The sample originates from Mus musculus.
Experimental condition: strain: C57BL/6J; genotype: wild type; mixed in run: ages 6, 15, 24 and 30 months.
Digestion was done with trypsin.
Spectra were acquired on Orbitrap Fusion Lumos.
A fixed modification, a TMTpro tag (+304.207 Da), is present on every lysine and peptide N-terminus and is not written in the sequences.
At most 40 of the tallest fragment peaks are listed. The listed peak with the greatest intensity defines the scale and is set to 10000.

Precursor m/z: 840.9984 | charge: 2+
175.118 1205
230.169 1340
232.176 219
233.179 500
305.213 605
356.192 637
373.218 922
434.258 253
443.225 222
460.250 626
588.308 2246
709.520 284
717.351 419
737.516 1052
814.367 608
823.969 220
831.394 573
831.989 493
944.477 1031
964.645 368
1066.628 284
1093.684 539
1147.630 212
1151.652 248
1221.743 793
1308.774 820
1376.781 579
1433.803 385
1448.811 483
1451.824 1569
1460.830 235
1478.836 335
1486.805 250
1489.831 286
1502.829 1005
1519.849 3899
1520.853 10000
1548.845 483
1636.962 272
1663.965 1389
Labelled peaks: {"175.118": "y1", "305.213": "intact tag", "356.192": "y3-NH3", "373.218": "y3", "443.225": "y4-NH3", "460.250": "y4", "588.308": "y5", "709.520": "a1", "717.351": "y6", "737.516": "b1", "814.367": "y7-NH3", "831.394": "y7", "831.989": "precursor-H2O++", "944.477": "y8", "964.645": "b3", "1093.684": "b4", "1221.743": "b5", "1308.774": "b6"}
Best hit: KLNEQSPTR, probability 0.99
Mods: only the fixed ones
Elemental formula: C60[13C]14H127N17[15N]4O22
Monoisotopic mass: 1679.9816 Da
Intensity explained: 35%
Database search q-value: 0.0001
Protein: Vesicle-trafficking protein SEC22b (Sec22b, O08547)
Taxon: Mus musculus
Observed mass: 1679.982 Da
Stretches of unproven order: P7-T8